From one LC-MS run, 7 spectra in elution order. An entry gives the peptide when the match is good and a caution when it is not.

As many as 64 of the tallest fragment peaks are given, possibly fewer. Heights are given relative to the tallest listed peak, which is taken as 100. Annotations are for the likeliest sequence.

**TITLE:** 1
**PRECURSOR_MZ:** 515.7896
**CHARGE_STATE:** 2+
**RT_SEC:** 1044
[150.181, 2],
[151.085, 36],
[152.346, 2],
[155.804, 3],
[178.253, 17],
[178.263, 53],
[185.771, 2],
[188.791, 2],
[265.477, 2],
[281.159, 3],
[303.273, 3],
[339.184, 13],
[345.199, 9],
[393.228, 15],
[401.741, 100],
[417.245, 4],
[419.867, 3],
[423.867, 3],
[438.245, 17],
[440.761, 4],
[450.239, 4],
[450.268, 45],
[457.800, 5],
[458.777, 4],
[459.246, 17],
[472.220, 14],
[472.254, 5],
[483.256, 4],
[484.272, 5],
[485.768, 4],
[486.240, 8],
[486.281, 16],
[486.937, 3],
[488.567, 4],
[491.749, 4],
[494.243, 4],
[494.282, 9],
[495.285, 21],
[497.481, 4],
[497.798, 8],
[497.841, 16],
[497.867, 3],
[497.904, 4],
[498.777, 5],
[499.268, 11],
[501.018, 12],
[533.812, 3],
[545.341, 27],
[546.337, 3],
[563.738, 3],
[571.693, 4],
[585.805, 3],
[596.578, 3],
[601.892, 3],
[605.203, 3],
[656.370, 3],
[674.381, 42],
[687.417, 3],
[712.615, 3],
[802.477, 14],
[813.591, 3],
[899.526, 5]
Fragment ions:
- 417.245: y(3)
- 545.341: y(4)
- 674.381: y(5)
- 802.477: y(6)
- 401.741: y(6)²⁺
- 899.526: y(7)
- 450.268: y(7)²⁺
- 486.240: b(4)
- 450.239: b(7)²⁺
- 656.370: y(5)-H2O
- 393.228: y(6)-NH3²⁺
- 339.184: b(3)-H2O
Possible sequences: {"MPKEKREL": "99%"}
Mass error: +0.5 ppm
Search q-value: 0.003
Protein: Solute carrier organic anion transporter family member 2B1 (SLCO2B1, O94956)

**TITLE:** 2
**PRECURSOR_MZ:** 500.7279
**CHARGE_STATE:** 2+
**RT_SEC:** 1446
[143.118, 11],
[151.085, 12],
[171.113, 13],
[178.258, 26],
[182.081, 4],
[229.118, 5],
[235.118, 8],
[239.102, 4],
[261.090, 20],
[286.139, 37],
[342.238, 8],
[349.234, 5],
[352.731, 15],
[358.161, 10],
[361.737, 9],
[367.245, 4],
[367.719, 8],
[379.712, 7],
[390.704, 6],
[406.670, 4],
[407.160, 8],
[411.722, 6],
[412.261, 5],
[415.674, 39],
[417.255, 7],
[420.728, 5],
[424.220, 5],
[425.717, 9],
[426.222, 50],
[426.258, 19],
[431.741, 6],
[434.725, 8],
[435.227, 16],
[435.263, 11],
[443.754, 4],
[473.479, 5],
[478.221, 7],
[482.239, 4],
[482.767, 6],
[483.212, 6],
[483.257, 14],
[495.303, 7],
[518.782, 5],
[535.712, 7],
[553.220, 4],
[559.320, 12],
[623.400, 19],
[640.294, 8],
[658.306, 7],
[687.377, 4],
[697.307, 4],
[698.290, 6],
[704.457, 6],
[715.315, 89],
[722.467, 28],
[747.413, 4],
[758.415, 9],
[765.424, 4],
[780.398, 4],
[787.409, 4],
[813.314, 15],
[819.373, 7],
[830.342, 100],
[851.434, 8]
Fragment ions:
- 182.081: y(1)
- 239.102: y(2)
- 715.315: y(6)
- 358.161: y(6)²⁺
- 830.342: y(7)
- 415.674: y(7)²⁺
- 171.113: b(2)
- 286.139: b(3)
- 819.373: b(8)
- 698.290: y(6)-NH3
- 813.314: y(7)-NH3
- 406.670: y(7)-H2O²⁺
- 407.160: y(7)-NH3²⁺
- 143.118: a(2)
Possible sequences: {"AVDPQHNGY": "99%"}
Mass error: +0.2 ppm
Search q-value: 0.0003
Protein: Serine/threonine-protein kinase SIK2 (SIK2, Q9H0K1)

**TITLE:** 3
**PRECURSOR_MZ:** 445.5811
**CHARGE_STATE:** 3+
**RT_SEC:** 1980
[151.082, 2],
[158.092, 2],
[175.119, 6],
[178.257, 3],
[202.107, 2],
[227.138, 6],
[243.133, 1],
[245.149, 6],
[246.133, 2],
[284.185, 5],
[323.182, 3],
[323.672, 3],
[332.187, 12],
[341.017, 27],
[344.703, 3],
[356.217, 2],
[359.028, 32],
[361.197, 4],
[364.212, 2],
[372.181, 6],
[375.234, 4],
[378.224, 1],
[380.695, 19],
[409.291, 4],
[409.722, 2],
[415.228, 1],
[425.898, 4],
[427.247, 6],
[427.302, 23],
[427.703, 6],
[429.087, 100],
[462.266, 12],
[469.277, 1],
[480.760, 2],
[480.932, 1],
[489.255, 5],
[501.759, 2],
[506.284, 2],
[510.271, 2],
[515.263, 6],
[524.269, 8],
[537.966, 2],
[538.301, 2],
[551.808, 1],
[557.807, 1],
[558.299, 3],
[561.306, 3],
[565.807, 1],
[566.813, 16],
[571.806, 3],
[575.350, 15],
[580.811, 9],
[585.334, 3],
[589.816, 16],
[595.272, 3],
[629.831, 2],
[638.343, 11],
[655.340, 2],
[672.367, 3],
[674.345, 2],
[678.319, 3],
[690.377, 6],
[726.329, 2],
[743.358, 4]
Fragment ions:
- 175.119: y(1)
- 375.234: y(3)
- 462.266: y(4)
- 575.350: y(5)
- 690.377: y(6)
- 561.306: y(9)²⁺
- 589.816: y(10)²⁺
- 361.197: b(3)
- 489.255: b(4)
- 323.182: b(5)²⁺
- 380.695: b(6)²⁺
- 524.269: b(9)²⁺
- 580.811: b(10)²⁺
- 158.092: y(1)-NH3
- 672.367: y(6)-H2O
- 415.228: y(7)-NH3²⁺
- 743.358: b(6)-NH3
- 372.181: b(6)-NH3²⁺
- 515.263: b(9)-H2O²⁺
- 571.806: b(10)-H2O²⁺
Possible sequences: {"RGFQRDLSSLR": "99%"}
Mass error: -0.0 ppm
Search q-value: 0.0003
Protein: Sterol regulatory element-binding protein 1 (SREBF1, P36956)

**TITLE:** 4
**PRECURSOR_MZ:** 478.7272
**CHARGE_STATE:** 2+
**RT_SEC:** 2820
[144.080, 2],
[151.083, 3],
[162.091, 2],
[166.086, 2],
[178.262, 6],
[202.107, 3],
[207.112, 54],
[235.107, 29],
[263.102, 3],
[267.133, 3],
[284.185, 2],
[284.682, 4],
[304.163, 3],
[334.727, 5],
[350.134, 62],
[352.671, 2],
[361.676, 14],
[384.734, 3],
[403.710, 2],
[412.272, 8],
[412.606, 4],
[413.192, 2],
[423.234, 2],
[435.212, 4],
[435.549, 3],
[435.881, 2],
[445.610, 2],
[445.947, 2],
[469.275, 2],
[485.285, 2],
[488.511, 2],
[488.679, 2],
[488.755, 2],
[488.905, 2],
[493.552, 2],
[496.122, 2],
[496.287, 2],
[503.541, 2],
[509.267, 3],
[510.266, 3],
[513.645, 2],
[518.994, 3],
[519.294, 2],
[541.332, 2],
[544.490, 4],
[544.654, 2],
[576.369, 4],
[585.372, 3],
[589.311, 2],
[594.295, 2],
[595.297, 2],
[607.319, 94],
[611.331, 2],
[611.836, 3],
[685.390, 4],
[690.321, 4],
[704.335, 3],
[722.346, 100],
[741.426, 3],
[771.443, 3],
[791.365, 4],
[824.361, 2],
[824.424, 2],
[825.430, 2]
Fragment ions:
- 166.086: y(1)
- 267.133: y(2)
- 423.234: y(3)
- 510.266: y(4)
- 607.319: y(5)
- 304.163: y(5)²⁺
- 722.346: y(6)
- 361.676: y(6)²⁺
- 435.212: y(7)²⁺
- 235.107: b(2)
- 350.134: b(3)
- 690.321: b(6)
- 791.365: b(7)
- 589.311: y(5)-H2O
- 704.335: y(6)-H2O
- 352.671: y(6)-H2O²⁺
- 207.112: a(2)
- 263.102: FD internal
Possible sequences: {"SFDPSRTF": "99%"}
Mass error: -0.1 ppm
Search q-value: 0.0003
Protein: Transcription factor E2-alpha (TCF3, P15923)

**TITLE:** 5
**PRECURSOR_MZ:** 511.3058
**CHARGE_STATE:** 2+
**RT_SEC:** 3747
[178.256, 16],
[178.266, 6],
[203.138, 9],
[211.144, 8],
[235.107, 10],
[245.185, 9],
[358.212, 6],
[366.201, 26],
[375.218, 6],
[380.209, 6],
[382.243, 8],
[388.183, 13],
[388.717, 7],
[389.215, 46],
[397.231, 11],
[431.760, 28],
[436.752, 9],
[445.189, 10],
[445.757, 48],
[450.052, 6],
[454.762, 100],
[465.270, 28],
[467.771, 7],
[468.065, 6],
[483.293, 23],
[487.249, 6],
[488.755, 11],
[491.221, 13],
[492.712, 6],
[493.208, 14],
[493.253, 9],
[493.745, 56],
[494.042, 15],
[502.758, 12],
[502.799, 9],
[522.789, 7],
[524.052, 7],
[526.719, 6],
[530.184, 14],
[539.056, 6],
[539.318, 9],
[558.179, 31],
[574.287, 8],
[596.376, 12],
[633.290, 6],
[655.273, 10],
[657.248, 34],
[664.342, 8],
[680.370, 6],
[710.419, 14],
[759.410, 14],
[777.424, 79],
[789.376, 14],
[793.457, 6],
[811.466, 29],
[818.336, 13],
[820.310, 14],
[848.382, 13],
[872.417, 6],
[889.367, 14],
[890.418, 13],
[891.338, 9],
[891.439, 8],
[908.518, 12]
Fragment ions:
- 245.185: y(2)
- 382.243: y(3)
- 483.293: y(4)
- 596.376: y(5)
- 710.419: y(6)
- 811.466: y(7)
- 908.518: y(8)
- 454.762: y(8)²⁺
- 211.144: b(2)
- 539.318: b(5)
- 777.424: b(7)
- 389.215: b(7)²⁺
- 445.757: b(8)²⁺
- 793.457: y(7)-H2O
- 397.231: y(7)-H2O²⁺
- 759.410: b(7)-H2O
- 380.209: b(7)-H2O²⁺
- 436.752: b(8)-H2O²⁺
- 664.342: PTNLTH internal
Possible sequences: {"LPTNLTHIL": "99%"}
Mass error: +0.3 ppm
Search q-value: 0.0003
Protein: Platelet glycoprotein V (GP5, P40197)

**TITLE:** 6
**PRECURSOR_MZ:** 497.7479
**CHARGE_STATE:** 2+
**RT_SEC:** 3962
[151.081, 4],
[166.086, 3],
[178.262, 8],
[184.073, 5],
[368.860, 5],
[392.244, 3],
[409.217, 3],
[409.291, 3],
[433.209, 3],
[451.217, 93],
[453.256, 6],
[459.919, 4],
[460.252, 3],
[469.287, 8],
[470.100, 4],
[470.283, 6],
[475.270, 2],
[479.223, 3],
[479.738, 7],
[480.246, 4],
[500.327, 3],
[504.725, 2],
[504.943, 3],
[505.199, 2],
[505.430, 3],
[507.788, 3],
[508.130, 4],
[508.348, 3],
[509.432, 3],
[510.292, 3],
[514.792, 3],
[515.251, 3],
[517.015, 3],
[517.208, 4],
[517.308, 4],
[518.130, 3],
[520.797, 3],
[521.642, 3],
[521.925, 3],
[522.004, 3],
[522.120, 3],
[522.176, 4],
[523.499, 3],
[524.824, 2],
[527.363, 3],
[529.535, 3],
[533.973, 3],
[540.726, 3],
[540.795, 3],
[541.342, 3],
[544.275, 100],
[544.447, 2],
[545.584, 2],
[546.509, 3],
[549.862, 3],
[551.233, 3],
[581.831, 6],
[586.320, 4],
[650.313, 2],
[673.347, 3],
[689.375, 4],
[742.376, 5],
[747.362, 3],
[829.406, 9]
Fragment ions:
- 166.086: y(1)
- 451.217: y(4)
- 544.275: b(5)
- 742.376: b(7)
- 829.406: b(8)
- 433.209: y(4)-H2O
Possible sequences: {"YPSPVPTSF": "75%", "another sequence or form": "25%"}

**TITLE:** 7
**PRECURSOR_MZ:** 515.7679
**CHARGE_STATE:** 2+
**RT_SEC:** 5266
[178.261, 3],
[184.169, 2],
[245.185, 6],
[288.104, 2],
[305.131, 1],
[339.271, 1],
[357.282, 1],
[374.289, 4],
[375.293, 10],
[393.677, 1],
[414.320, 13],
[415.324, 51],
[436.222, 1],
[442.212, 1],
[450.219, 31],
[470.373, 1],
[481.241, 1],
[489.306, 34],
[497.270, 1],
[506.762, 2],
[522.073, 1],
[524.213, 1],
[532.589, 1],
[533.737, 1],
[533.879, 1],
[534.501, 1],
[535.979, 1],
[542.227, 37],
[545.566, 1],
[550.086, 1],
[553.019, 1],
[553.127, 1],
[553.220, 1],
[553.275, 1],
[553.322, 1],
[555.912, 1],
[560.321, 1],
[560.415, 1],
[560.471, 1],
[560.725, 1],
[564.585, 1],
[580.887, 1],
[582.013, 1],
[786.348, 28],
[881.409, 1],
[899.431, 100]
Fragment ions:
- 245.185: y(2)
- 489.306: y(4)
- 542.227: b(5)
- 786.348: b(7)
- 899.431: b(8)
- 524.213: b(5)-H2O
- 506.762: precursor-H2O²⁺
Possible sequences: {"MPDPTPFLL": "90%"}
Mass error: +0.7 ppm
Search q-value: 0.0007
Protein: Coiled-coil domain-containing protein 92 (CCDC92, Q53HC0)

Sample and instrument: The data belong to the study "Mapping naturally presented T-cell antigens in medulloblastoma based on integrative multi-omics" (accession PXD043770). The sample was obtained from Homo sapiens. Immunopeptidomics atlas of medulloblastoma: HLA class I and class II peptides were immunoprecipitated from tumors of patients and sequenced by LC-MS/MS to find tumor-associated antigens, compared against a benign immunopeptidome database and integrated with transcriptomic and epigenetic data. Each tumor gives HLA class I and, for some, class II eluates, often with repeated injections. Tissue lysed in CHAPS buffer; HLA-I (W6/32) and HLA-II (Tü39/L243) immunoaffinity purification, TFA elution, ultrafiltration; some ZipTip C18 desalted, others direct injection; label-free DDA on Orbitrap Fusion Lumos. No protease was used to prepare these peptides. Instrument: Orbitrap Fusion Lumos (fragmentation by CID).